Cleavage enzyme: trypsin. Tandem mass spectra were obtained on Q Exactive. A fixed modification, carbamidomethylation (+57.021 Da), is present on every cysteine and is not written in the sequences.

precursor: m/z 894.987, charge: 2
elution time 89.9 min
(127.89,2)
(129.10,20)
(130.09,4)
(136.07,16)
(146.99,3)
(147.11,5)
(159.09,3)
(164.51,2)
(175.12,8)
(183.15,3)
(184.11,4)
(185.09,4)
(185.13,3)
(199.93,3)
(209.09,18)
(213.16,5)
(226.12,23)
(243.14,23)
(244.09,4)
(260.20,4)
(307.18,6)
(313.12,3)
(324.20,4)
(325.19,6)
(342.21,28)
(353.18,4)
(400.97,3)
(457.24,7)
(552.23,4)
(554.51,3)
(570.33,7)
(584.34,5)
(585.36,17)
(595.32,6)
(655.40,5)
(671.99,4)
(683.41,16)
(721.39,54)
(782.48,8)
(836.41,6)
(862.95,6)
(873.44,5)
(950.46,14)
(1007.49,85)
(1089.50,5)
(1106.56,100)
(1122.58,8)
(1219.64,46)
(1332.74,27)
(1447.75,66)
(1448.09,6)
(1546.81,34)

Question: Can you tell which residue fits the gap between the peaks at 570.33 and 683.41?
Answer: The separation is 113.08, consistent with leucine or isoleucine (L/I) at residue mass 113.08.

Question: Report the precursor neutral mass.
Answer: 1787.959 Da [(m/z − 1.00728) × 2].

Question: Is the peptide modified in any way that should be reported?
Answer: No, none.

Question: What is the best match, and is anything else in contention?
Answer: NKVDLIVGNDGAFSAIR
Posterior probability: 99%

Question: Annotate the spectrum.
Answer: 175.12: y1 +R | 721.39: y7 | 836.41: y8 +D | 950.46: y9 +N | 1007.49: y10 +G | 1106.56: y11 +V | 1219.64: y12 +I | 1332.74: y13 +L | 1447.75: y14 +D | 1546.81: y15 +V | 243.14: b2 +NK | 342.21: b3 +V | 457.24: b4 +D | 570.33: b5 +L | 683.41: b6 +I | 782.48: b7 +V | 226.12: b2-17 | 324.20: b3-18 | 325.19: b3-17 | 185.13: internal-AI | 213.16: internal-IV | 244.09: internal-DGA

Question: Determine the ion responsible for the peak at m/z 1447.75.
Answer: The peak at m/z 1447.75 comes from y14, that is, the last 14 residues (DLIVGNDGAFSAIR), charge 1+.